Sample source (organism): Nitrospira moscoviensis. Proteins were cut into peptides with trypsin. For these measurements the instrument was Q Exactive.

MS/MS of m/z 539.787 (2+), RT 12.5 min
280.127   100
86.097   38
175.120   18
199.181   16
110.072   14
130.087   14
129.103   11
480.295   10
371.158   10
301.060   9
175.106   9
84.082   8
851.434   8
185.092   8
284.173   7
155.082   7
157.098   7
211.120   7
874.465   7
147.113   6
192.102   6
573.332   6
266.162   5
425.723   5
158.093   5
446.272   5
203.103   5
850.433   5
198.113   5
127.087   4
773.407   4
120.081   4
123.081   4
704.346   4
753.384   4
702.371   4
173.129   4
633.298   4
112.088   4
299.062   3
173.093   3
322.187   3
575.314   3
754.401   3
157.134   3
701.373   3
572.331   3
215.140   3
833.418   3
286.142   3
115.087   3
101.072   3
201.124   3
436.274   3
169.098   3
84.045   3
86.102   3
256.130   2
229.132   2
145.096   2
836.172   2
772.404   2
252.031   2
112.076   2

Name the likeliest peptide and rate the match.
ARFEELSAR
Reliability: 0.99

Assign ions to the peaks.
175.120 is y(1); 446.272 is y(4); 575.314 is y(5); 704.346 is y(6); 851.434 is y(7); 633.298 is b(5); 833.418 is b(7); 158.093 is y(1)-NH3; 229.132 is y(2)-NH3; 211.120 is b(2)-NH3; 84.045 is imm E-H2O; 86.097 is imm L/I; 112.088 is imm R-NH3; 120.081 is imm F

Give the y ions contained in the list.
y1, y4, y5, y6 and y7.

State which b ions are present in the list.
b5 and b7.

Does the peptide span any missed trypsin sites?
The peptide has 1, after R2.

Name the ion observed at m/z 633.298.
It is b(5) at m/z 633.298: the first 5 residues (ARFEE), charge 1+.